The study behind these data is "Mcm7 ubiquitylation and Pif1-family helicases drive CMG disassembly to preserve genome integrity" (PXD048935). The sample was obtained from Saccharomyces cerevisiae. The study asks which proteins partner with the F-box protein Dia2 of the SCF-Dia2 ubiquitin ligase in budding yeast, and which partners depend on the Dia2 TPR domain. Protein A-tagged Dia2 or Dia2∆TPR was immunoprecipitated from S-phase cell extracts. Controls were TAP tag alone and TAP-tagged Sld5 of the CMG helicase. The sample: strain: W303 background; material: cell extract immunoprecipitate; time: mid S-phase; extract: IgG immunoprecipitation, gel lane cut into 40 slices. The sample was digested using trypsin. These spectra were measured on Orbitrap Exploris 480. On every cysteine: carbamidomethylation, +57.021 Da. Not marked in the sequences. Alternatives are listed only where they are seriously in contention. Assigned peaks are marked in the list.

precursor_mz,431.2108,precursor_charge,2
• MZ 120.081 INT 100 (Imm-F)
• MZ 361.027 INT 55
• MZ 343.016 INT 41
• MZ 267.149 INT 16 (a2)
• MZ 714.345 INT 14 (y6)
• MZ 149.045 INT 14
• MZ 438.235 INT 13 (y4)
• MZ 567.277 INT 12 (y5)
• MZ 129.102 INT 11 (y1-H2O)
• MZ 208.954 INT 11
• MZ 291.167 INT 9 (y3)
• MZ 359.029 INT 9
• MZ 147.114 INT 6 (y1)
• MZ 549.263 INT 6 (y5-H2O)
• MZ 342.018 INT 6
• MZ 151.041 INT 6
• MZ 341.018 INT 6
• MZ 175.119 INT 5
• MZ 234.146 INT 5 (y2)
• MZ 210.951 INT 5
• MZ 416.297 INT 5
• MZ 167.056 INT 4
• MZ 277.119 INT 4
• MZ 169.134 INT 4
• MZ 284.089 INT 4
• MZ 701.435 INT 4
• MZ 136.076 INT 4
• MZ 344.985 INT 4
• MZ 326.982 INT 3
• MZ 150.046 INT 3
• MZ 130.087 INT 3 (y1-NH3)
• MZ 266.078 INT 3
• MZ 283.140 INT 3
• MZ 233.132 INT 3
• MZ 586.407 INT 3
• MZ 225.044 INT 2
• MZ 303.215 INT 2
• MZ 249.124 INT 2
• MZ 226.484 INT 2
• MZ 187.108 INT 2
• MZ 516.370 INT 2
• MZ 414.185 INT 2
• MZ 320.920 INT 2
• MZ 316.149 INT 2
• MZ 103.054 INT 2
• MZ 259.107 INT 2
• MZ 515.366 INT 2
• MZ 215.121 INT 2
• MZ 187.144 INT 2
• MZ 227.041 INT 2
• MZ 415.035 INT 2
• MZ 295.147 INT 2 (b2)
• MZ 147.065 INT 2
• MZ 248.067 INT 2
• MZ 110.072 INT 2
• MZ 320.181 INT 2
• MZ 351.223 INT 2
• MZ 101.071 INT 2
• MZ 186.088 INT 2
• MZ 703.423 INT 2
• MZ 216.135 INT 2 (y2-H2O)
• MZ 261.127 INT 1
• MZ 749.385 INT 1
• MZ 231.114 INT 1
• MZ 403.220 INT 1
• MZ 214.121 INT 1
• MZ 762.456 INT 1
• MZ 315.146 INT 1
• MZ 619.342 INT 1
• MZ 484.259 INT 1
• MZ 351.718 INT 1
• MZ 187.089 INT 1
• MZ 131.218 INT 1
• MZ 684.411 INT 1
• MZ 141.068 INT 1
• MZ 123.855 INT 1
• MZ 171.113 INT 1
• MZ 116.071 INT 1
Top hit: FFEFGSK - almost certain, 99%
Elemental formula: C43H56N8O11; Monoisotopic mass: 860.4069 Da; Precursor mass error: +0.2 ppm; Matched intensity: 42%; Cleavages seen: 6 of 6; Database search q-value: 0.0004; Observed mass: 860.407 Da; Order not fixed by the main ion series: none